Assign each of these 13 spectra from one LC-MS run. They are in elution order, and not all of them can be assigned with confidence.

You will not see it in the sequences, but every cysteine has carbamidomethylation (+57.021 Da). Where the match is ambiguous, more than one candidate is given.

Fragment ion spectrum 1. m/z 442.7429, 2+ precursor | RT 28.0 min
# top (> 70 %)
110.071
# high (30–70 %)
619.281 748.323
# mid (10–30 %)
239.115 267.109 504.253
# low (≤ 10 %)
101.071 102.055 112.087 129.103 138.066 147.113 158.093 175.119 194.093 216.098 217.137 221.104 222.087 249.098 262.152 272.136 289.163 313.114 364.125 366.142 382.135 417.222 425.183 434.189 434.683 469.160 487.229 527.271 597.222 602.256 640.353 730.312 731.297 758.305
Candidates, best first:
1. MLIHQSR (very likely, 95%)
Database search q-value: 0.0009
Assignments: 101.071 = imm(Q), 110.071 = imm(H), 112.087 = imm(R-NH3), 158.093 = y1-NH3, 175.119 = y1, 217.137 = a2, 262.152 = y2, 527.271 = y4, 640.353 = y5

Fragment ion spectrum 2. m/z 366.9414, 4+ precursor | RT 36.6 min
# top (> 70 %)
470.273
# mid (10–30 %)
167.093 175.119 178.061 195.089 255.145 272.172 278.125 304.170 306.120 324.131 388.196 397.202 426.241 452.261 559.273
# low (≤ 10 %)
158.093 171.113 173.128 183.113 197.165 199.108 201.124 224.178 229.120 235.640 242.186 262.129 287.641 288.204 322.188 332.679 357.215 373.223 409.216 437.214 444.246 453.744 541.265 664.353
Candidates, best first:
1. KLDSDLEGHPTPR (near certain, 99%)
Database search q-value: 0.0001
Assignments: 158.093 = y1-NH3, 167.093 = int GH-CO, 171.113 = int PT-CO, 175.119 = y1, 195.089 = int GH, 199.108 = int PT, 201.124 = int LD-CO, 224.178 = b2-H2O, 229.120 = int LD, 235.640 = y4^2+, 242.186 = b2, 255.145 = y2-NH3, 272.172 = y2, 304.170 = y5^2+, 306.120 = int EGH-H2O, 324.131 = int EGH, 332.679 = y6^2+, 357.215 = b3, 373.223 = y3, 388.196 = y7-H2O^2+, 397.202 = y7^2+, 437.214 = int LEGH, 444.246 = b4, 452.261 = y4-H2O, 453.744 = y8^2+, 470.273 = y4, 541.265 = b5-H2O, 559.273 = b5, 664.353 = y6

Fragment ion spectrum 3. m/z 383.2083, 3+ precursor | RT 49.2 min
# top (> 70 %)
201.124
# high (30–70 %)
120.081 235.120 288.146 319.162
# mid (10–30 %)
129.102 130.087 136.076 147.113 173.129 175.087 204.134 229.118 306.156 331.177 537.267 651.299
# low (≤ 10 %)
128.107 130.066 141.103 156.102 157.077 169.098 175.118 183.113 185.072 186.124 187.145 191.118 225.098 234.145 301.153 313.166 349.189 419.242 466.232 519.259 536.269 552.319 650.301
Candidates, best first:
1. SISHSFAAISK (very likely, 90%)
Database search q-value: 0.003
Assignments: 120.081 = imm(F), 129.102 = y1-H2O, 130.087 = y1-NH3, 147.113 = y1, 173.129 = a2, 183.113 = b2-H2O, 201.124 = b2, 234.145 = y2

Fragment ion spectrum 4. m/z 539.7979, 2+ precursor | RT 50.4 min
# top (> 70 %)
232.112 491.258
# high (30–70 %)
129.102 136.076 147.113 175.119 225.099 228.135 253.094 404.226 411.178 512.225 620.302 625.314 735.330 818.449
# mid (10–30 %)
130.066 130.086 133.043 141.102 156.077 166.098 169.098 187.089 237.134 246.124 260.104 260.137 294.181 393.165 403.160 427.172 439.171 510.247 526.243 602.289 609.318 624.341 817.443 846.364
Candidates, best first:
1. INVQYSVQK (very likely, 90%)
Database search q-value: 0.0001
Assignments: 129.102 = y1-H2O, 130.086 = y1-NH3, 136.076 = imm(Y), 147.113 = y1, 228.135 = b2, 624.341 = y5
Another precursor seems to contribute: SWHVVM(ox)QDESTQR [z=3] - 175.119 = y1, 404.226 = y3, 411.178 = b3, 491.258 = y4, 510.247 = b4, 609.318 = b5, 620.302 = y5, 735.330 = y6

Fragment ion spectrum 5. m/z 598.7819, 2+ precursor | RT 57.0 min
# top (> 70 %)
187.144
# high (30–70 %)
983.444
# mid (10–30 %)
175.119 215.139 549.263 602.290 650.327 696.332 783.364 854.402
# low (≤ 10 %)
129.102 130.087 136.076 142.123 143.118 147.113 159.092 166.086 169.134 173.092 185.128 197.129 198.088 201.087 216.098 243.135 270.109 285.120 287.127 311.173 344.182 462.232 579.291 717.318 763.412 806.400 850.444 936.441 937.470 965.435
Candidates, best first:
1. GSDSSLAQFER (very likely, 90%)
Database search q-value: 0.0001
Assignments: 175.119 = y1, 579.291 = y4, 650.327 = y5, 763.412 = y6, 850.444 = y7, 937.470 = y8

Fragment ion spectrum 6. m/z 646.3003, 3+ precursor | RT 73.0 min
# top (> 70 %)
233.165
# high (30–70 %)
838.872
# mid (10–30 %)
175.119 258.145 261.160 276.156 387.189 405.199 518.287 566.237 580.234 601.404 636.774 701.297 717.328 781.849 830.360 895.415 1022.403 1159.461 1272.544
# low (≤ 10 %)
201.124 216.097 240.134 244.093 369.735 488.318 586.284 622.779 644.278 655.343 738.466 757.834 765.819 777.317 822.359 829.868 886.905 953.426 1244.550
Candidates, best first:
1. FLNEFDRDMNHLEEK (near certain, 99%)
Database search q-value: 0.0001
Assignments: 216.097 = int NE-CO, 233.165 = a2, 244.093 = int NE, 258.145 = y2-H2O, 261.160 = b2, 276.156 = y2, 387.189 = y3-H2O, 405.199 = y3, 518.287 = y4, 586.284 = y9^2+, 655.343 = y5, 717.328 = y11^2+, 781.849 = y12^2+, 829.868 = y13-H2O^2+, 830.360 = y13-NH3^2+, 838.872 = y13^2+, 895.415 = y14^2+

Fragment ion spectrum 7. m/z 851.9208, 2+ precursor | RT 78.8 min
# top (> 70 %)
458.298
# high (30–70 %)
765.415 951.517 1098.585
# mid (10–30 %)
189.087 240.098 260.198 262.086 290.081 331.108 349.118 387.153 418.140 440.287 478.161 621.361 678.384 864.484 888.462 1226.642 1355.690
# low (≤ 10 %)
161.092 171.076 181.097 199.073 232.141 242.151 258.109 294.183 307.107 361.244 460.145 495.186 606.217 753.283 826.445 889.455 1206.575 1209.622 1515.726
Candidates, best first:
1. LQTDEDIPSAMNQLK (toss-up, 60%)
Assignments: 242.151 = b2, 260.198 = y2, 888.462 = y8
Another precursor seems to contribute: STCEQFSVSGYPTLK [z=2] - 189.087 = b2, 349.118 = b3, 361.244 = y3, 458.298 = y4, 478.161 = b4, 606.217 = b5, 621.361 = y5, 678.384 = y6, 753.283 = b6, 765.415 = y7, 864.484 = y8, 951.517 = y9, 1098.585 = y10, 1226.642 = y11, 1355.690 = y12

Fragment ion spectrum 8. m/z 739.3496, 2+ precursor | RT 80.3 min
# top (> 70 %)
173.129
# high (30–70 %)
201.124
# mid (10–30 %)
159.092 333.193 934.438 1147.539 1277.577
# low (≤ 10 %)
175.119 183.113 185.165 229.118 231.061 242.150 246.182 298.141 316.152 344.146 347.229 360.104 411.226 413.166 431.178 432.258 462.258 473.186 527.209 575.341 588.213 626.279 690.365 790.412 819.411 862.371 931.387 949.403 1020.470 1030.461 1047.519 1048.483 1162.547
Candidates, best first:
1. SIDDIDEDLDTVK (near certain, 99%)
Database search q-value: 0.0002
Assignments: 173.129 = a2, 183.113 = b2-H2O, 201.124 = b2, 229.118 = int ID, 231.061 = int DD, 246.182 = y2, 298.141 = b3-H2O, 316.152 = b3, 344.146 = int IDD, 347.229 = y3, 360.104 = int DED, 413.166 = b4-H2O, 431.178 = b4, 462.258 = y4, 473.186 = int DIDE, 575.341 = y5, 690.365 = y6, 819.411 = y7, 934.438 = y8, 1047.519 = y9, 1162.547 = y10, 1277.577 = y11

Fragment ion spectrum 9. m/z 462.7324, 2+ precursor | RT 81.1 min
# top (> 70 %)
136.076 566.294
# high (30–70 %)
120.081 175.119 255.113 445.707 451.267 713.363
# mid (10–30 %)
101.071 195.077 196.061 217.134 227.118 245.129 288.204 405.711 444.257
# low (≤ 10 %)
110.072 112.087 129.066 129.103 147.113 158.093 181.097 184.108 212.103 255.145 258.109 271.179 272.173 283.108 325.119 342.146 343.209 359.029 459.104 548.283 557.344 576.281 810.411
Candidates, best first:
1. NPFDYLR (near certain, 99%)
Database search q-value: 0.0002
Assignments: 112.087 = imm(R-NH3), 120.081 = imm(F), 136.076 = imm(Y), 158.093 = y1-NH3, 175.119 = y1, 184.108 = a2, 195.077 = b2-NH3, 212.103 = b2, 217.134 = int PF-CO, 245.129 = int PF, 271.179 = y2-NH3, 288.204 = y2, 342.146 = b3-NH3, 405.711 = y6^2+, 451.267 = y3, 548.283 = y4-H2O, 566.294 = y4, 713.363 = y5, 810.411 = y6

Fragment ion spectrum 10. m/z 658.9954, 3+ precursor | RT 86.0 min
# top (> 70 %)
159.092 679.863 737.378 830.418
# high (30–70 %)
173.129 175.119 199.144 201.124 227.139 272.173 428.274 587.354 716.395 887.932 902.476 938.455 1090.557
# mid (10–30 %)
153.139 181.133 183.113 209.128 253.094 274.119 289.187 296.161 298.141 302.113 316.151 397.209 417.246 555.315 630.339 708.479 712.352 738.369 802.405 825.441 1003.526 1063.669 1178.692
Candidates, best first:
1. VTDWDGSTATVLWDRPR (near certain, 99%)
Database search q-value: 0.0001
Assignments: 159.092 = imm(W), 173.129 = a2, 175.119 = y1, 183.113 = b2-H2O, 201.124 = b2, 272.173 = y2, 274.119 = int DW-CO, 298.141 = b3-H2O, 302.113 = int DW, 316.151 = b3, 428.274 = y3, 679.863 = y12^2+, 712.352 = y5-NH3, 737.378 = y13^2+, 825.441 = y6-NH3, 830.418 = y14^2+, 887.932 = y15^2+, 938.455 = y16^2+

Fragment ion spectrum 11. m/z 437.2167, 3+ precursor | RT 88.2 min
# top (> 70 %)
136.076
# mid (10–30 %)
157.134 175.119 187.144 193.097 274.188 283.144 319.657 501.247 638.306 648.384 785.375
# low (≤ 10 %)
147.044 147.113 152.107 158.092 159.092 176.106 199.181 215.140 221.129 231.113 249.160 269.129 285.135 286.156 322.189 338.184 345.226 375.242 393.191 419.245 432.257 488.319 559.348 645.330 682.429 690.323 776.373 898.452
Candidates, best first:
1. YFTLFHYYR (near certain, 99%)
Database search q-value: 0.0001
Assignments: 136.076 = imm(Y), 158.092 = y1-NH3, 175.119 = y1, 187.144 = int TL-CO, 215.140 = int TL, 283.144 = a2, 285.135 = int FH, 319.657 = y4^2+, 338.184 = y2, 393.191 = y5^2+, 501.247 = y3, 638.306 = y4, 785.375 = y5, 898.452 = y6

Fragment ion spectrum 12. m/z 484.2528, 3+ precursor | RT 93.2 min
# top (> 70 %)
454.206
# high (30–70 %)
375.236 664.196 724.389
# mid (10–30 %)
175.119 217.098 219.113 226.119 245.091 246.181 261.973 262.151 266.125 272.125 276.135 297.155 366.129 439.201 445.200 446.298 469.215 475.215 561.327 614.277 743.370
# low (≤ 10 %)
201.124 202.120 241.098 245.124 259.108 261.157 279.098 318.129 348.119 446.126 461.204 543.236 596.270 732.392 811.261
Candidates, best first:
1. TESPQAIYDSLVK (near certain, 99%)
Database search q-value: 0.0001
Assignments: 246.181 = y2, 318.129 = b3, 446.298 = y4, 543.236 = b5, 561.327 = y5, 596.270 = b6-H2O, 614.277 = b6, 724.389 = y6

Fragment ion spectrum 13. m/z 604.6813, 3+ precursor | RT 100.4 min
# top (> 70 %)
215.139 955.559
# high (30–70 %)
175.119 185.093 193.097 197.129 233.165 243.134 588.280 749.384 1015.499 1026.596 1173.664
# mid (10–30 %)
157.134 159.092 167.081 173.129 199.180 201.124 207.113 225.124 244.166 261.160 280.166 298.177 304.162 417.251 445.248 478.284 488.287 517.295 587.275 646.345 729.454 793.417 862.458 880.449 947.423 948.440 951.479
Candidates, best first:
1. ELVPSIFAPENLNIKK (very likely, 90%)
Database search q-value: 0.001
Assignments: 215.139 = a2, 225.124 = b2-H2O, 243.134 = b2, 280.166 = int PSI-H2O, 298.177 = int PSI, 445.248 = int PSIF, 478.284 = y8^2+, 955.559 = y8, 1026.596 = y9, 1173.664 = y10
Another precursor seems to contribute: IKDFSSALASFEELQK [z=3] - 517.295 = y4, 646.345 = y5, 749.384 = b7, 951.479 = y8

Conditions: Source species: Bombyx mori. Sample details: material: whole animal; time: egg, freshly laid (white); stage: egg. Protease for the digest: trypsin. Which instrument and fragmentation? Orbitrap Exploris 480 and HCD.